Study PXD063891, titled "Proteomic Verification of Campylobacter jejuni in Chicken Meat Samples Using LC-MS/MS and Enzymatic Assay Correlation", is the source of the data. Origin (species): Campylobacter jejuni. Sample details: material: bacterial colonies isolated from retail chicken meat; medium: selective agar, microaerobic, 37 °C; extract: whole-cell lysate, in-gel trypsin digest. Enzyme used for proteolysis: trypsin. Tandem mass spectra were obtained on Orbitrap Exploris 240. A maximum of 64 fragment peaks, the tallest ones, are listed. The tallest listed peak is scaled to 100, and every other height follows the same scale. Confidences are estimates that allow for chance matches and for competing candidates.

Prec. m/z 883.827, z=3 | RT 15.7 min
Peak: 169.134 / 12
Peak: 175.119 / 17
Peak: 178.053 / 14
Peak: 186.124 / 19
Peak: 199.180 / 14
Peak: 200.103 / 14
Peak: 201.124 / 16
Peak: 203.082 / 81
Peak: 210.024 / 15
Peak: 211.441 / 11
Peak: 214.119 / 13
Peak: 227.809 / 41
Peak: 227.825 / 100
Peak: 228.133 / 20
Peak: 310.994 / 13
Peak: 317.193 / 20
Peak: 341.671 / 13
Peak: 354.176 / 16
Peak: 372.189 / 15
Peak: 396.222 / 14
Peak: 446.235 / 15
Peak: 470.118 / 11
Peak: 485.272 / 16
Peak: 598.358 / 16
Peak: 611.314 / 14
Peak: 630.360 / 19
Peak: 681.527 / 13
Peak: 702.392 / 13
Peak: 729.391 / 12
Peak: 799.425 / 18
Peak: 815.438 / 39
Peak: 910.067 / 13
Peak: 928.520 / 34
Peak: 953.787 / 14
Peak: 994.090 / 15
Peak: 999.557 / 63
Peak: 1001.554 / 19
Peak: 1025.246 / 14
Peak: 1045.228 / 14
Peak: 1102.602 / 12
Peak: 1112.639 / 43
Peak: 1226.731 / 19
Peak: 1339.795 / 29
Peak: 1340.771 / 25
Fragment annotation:
y1 +R 175.119
y3 +AA 317.193
y4 +E 446.235
y6 +AI 630.360
y8 +NA 815.438
y9 +L 928.520
y10 +A 999.557
y11 +L 1112.639
b2 +NV 214.119
b4 +TG 372.189
b5 +I 485.272
b6 +I 598.358
b4-18 354.176
a2 186.124
Leading candidate: NVTGIIGDIADQINLLALNAAIEAAR
Match confidence: near certain, 99%
Competing matches: none
Chemical formula: C115H197N33O38; Measured neutral mass: 2648.459 Da; Stretches of unproven order: N1-V2, T3-G4, G7-L15, N19-A20, A21-I22